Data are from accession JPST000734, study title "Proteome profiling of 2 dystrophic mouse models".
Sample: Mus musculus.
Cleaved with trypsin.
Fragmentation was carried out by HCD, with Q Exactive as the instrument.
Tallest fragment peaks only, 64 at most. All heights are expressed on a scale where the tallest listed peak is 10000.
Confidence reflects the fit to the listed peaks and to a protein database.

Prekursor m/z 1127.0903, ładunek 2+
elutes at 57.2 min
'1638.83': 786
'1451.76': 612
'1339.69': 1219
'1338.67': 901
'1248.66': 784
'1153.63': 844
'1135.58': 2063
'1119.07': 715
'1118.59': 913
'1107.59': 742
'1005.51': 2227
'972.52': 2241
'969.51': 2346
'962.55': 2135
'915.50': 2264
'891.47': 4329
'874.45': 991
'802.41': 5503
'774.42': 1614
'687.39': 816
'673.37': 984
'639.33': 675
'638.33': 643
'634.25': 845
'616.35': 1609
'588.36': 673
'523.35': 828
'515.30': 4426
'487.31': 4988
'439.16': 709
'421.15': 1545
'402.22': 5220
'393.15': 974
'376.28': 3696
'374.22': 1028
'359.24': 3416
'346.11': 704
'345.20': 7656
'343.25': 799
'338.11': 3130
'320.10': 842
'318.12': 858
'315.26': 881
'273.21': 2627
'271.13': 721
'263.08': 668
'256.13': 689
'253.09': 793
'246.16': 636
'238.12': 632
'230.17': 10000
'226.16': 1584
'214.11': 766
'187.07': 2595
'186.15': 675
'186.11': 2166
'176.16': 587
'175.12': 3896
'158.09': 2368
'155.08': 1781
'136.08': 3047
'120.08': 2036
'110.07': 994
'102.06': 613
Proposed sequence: [TMT6plex]-DGLTGELGYLNPGVFTQSR
Match probability: 0.99
Chemical formula: C97[13C]4H158N25[15N]O32; Calculated mass: 2252.1640 Da; Error: +0.9 ppm; Explained intensity: 65%; Bonds covered: 13 of 18; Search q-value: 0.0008; Precursor neutral mass: 2252.166 Da; Order taken from the database: P12-V14, F15-S18
Peak annotations:
102.06	imm. E
120.08	imm. F
136.08	imm. Y
155.08	PG internal
158.09	y1-NH3
175.12	y1
187.07	GE internal
230.17	intact tag
345.20	b1
374.22	a2
402.22	b2
487.31	a3
515.30	b3
588.36	a4
616.35	b4
638.33	y5
673.37	b5
774.42	a6
802.41	b6
874.45	y8-NH3
891.47	y8
915.50	b7
972.52	b8
1005.51	y9
1107.59	a9
1118.59	y10
1135.58	b9
1248.66	b10
1338.67	y12
1451.76	y13